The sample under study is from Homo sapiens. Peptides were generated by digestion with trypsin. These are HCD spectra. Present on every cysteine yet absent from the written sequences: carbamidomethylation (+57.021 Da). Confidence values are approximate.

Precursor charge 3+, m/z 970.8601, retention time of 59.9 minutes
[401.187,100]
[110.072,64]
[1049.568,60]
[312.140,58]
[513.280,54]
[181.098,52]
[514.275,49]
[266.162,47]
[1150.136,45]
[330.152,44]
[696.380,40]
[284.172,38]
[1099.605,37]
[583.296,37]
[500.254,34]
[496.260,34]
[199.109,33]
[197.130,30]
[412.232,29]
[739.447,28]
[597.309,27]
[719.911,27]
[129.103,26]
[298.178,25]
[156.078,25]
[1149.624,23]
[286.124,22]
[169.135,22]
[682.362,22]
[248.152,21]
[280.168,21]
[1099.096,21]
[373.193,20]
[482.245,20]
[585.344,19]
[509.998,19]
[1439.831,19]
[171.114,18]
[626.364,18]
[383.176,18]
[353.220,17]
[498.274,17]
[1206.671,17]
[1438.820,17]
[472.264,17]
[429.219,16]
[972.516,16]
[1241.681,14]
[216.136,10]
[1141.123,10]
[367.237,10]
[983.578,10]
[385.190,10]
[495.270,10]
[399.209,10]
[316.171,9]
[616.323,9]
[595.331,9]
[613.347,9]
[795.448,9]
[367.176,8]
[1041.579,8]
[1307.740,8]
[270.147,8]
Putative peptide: VPTMALTVGVGTVMDAREVMILITGAHK
Confidence: secure
Modifications: none
Chemical formula: C127H220N34O37S3
Calculated monoisotopic mass: 2909.5541 Da
Share of listed intensity explained: 76%
Measured neutral mass: 2909.558 Da
Residues whose order the peaks leave open: V1-P2, G9-D15, A16-V19, M20-I21, G25-A26, H27-K28
Assignments: 284.172 y2, 412.232 y4, 513.280 y5, 626.364 y6, 739.447 y7, 983.578 y9, 1438.820 y13, 719.911 y13(2+), 1049.568 y20(2+), 1099.096 y21(2+), 1149.624 y22(2+), 1241.681 y24(2+), 197.130 b2, 298.178 b3, 429.219 b4, 500.254 b5, 613.347 b6, 129.103 y1-H2O, 266.162 y2-H2O, 495.270 y5-H2O, 496.260 y5-NH3, 1141.123 y22-NH3(2+), 280.168 b3-H2O, 482.245 b5-H2O, 595.331 b6-H2O, 696.380 b7-H2O, 795.448 b8-H2O, 169.135 a2, 472.264 a5, 585.344 a6, 171.114 int. PT-CO, 181.098 int. PT-H2O, 199.109 int. PT, 312.140 int. PTM-H2O, 316.171 int. MAL, 330.152 int. PTM, 367.176 int. TGAH, 401.187 int. PTMA, 514.275 int. PTMAL, 110.072 H immonium, 1099.605 y21(2+) M+1, 1439.831 y13 M+1